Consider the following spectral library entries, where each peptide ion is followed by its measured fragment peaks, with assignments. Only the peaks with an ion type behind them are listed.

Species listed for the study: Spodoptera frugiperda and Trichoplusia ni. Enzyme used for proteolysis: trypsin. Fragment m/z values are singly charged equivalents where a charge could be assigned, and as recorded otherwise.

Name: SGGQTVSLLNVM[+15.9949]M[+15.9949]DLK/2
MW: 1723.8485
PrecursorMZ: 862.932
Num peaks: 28
129.102 267 y1-H2O
130.086 163 y1-NH3
145.061 333 b2
147.113 310 y1
202.082 364 b3
243.109 240 GGQ internal
260.197 236 y2
330.141 456 b4
413.178 414 b5-H2O
431.189 270 b5
458.262 134 y4-CH4SO
512.245 397 b6-H2O
522.260 208 y4
605.297 394 y5-CH4SO
669.293 282 y5
704.367 207 y6-CH4SO
768.362 149 y6
818.409 501 y7-CH4SO
882.407 381 y7
931.493 493 y8-CH4SO
995.490 307 y8
1044.575 255 y9-CH4SO
1108.572 174 y9
1131.609 999 y10-CH4SO
1195.608 532 y10
1230.677 266 y11-CH4SO
1294.677 128 y11
1331.724 196 y12-CH4SO
Posterior probability: 99%

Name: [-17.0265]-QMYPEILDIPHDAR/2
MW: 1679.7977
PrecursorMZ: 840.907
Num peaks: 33
110.072 84 immonium H
136.076 570 immonium Y
175.120 129 y1
199.108 262 PE-CO internal
199.181 42 IL-CO internal
201.123 66 LD-CO internal
215.139 47 EI-CO internal
227.103 999 PE internal
227.176 42 IL internal
229.119 25 LD internal
243.132 34 EI internal
246.156 539 y2
261.124 50 YP internal
340.187 323 PEI internal
342.203 45 ILD internal
350.145 38 PHD internal
361.185 82 y3
390.166 77 YPE internal
406.144 33 b3
453.268 31 PEIL internal
498.241 42 y4
503.195 65 b4
568.298 216 PEILD internal
578.270 55 y5-NH3
595.295 771 y5
632.238 101 b5
708.378 520 y6
823.405 301 y7
936.490 410 y8
1049.575 194 y9
1160.609 33 y10-H2O
1178.614 64 y10
1275.670 150 y11
Posterior probability: 99%

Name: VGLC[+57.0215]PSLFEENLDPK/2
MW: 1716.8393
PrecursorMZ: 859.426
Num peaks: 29
120.081 231 immonium F
129.102 228 a2
130.086 63 y1-NH3
133.043 869 immonium C(cam)
147.113 218 y1
157.097 153 b2
226.155 166 y2-H2O
244.166 999 y2
270.181 389 b3
280.166 102 PSL-H2O internal
298.175 122 PSL internal
327.111 50 C[+57.0215]PS-H2O internal
331.143 133 GLC[+57.0215] internal
345.123 85 C[+57.0215]PS internal
359.193 53 y3
402.217 127 a4
406.158 75 FEE internal
430.211 202 b4
445.245 60 PSLF internal
574.288 77 PSLFE internal
586.321 67 y5
703.329 96 PSLFEE internal
715.360 66 y6
844.401 93 y7
991.472 147 y8
1104.555 51 y9
1191.590 63 y10
1288.642 315 y11
1448.672 51 y12
Posterior probability: 99%

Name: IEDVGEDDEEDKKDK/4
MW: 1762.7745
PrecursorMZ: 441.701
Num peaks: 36
129.102 999 y1-H2O
130.086 249 y1-NH3
147.113 288 y1
159.076 117 GE-CO internal
187.071 201 GE internal
187.107 223 y3-NH3++
203.066 89 DD-CO internal
215.139 155 a2
217.082 126 ED-CO internal
227.066 139 ED-H2O internal
231.061 148 DD internal
243.134 237 b2
244.129 126 y2-H2O
245.076 228 ED internal
262.139 229 y2
272.123 68 DVG internal
342.093 69 EDD-H2O internal
358.160 506 b3
360.104 54 EDD internal
372.224 86 y3-H2O
390.234 143 y3
401.165 63 EDVG internal
429.235 115 a4
457.229 75 b4
514.250 53 b5
518.330 163 y4
633.359 120 y5
762.399 107 y6
873.430 248 y7-H2O
891.440 142 y7
988.454 116 y8-H2O
1006.466 208 y8
1103.479 150 y9-H2O
1121.493 272 y9
1232.525 140 y10-H2O
1307.557 64 y11
Posterior probability: 98%

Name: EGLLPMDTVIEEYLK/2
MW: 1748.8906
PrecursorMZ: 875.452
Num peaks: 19
129.102 223 y1-H2O
130.086 155 y1-NH3
136.076 445 immonium Y
147.113 288 y1
169.061 155 b2-H2O
187.071 734 b2
272.161 159 a3
282.143 258 b3-H2O
300.155 999 b3
344.126 229 PMD internal
423.260 49 y3
445.176 128 PMDT internal
544.241 149 PMDTV internal
552.301 92 y4
657.328 55 PMDTVI internal
681.347 143 y5
1109.574 124 y9
1240.606 113 y10
1337.663 432 y11
Posterior probability: 99%